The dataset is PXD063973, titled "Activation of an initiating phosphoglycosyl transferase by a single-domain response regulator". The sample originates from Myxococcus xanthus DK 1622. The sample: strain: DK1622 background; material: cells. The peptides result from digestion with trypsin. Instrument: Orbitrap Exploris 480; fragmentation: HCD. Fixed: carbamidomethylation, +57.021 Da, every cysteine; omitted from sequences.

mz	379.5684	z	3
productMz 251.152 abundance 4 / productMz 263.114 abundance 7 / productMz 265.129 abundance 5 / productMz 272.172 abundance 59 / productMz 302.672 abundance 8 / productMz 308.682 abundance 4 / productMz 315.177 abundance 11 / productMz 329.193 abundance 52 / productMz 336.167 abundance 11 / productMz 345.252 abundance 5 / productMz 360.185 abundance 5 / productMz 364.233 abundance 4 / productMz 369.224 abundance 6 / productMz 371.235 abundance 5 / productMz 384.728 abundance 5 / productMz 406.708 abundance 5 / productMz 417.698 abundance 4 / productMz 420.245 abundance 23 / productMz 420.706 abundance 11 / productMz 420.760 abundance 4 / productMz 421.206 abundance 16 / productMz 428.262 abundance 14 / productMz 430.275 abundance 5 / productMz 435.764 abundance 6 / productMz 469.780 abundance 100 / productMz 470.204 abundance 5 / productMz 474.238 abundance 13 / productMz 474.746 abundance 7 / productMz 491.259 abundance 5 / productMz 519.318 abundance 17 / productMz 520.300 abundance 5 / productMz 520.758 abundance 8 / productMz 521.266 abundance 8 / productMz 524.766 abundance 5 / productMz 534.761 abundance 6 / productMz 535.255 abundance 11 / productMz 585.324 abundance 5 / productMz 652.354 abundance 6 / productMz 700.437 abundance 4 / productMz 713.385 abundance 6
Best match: VVVAVSGRPPR
Match probability: 99%
Other candidates: n/a
Modifications: none
Formula: C50H89N17O13
Calculated monoisotopic mass: 1135.6826 Da
Cleavages seen: 6 of 10
Protein: Ribonuclease R (rnr, Q1D4N8)
Location: 209-219
Neutral mass: 1135.683 Da
Marked peaks: 272.172 y2 | 369.224 y3 | 384.728 y7²⁺ | 420.245 y8²⁺ | 469.780 y9²⁺ | 519.318 y10²⁺ | 652.354 y6-NH3